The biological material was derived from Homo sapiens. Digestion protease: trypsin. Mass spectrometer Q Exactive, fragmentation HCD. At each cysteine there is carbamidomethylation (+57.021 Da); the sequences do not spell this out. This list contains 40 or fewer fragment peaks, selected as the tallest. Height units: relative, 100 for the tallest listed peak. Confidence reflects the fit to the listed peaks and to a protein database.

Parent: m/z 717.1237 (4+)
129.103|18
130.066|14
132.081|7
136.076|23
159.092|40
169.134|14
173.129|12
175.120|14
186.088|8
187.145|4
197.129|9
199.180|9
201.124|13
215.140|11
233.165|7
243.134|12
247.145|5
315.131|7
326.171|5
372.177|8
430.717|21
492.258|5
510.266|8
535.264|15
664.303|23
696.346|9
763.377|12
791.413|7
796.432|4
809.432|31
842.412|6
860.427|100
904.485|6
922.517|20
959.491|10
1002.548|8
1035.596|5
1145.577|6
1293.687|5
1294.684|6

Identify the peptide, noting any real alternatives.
{"SIHTAWLILEELGQEWVPVESSWR": "firm"}

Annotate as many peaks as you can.
  175.120 y1
  535.264 y4
  664.303 y5
  763.377 y6
  860.427 y7
  430.717 y7++
  959.491 y8
  1145.577 y9
  201.124 b2
  510.266 b5
  696.346 b6
  809.432 b7
  922.517 b8
  1035.596 b9
  1293.687 b11
  796.432 b14++
  842.412 y7-H2O
  492.258 b5-H2O
  791.413 b7-H2O
  173.129 a2
  169.134 internal VP-CO
  186.088 internal GQ
  197.129 internal VP
  215.140 internal LE-CO
  243.134 internal LE
  315.131 internal GQE
  326.171 internal PVE
  372.177 internal LEE
  159.092 imm. W
  1294.684 b11 13C

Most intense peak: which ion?
Ion: y7. m/z: 860.427. Corresponds to the last 7 residues (PVESSWR), charge 1+.